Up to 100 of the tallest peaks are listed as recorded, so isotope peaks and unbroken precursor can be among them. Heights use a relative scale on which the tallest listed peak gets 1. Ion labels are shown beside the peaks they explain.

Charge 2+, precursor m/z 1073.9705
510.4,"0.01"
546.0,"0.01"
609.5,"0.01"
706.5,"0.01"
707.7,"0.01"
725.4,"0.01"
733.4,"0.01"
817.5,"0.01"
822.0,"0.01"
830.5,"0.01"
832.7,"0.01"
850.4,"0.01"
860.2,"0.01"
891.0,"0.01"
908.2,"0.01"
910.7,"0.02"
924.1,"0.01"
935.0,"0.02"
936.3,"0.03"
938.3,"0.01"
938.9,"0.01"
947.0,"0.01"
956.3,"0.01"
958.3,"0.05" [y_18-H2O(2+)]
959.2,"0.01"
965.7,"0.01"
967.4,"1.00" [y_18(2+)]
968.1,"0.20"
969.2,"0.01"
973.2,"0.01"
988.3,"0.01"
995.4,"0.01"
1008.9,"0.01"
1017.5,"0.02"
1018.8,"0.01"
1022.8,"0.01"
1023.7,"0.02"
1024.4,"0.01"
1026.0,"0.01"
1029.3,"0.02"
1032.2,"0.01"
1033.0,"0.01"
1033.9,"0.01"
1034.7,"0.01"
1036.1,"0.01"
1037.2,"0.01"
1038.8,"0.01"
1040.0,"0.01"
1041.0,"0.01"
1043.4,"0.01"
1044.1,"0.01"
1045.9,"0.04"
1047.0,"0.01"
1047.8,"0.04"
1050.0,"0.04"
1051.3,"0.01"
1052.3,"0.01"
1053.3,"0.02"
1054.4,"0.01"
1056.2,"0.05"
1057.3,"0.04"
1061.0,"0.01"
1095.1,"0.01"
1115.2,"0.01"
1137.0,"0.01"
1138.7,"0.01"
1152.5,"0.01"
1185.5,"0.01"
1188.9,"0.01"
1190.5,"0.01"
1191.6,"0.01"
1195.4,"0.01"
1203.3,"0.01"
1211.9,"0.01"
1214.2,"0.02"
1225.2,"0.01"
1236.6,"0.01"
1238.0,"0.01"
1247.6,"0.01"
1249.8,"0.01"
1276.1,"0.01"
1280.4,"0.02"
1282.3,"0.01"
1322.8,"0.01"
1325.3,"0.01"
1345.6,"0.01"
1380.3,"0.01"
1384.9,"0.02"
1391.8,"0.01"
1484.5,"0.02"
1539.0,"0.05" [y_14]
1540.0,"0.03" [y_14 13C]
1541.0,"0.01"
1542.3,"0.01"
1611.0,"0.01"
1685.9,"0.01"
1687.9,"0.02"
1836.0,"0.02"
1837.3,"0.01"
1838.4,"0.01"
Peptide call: DVPPEAPTSDDSPVM[Oxidation]TEDTK - 90%
Calculated mass: 2145.9260 Da
Share of listed intensity explained: 44%
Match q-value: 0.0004
From protein: Uncharacterized protein (SELMODRAFT_443333, D8S0I6)
Position in protein: 221-240
Organism: Selaginella moellendorffii
Order taken from the database: D1-V2, P3-A6, P7-K20

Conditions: Material from Selaginella moellendorffii was analysed. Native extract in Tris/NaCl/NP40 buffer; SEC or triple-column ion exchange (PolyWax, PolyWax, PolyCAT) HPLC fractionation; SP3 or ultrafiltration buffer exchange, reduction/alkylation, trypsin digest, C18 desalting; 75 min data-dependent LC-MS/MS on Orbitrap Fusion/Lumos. Experimental condition: run type: fraction series; material: green tissue; extract: native protein extract, size exclusion chromatography; fraction: SEC fraction 03. The digest was prepared with trypsin. What were the spectra measured on? Orbitrap Fusion Lumos. Fragment masses are of low resolution, good to about 0.5 m/z.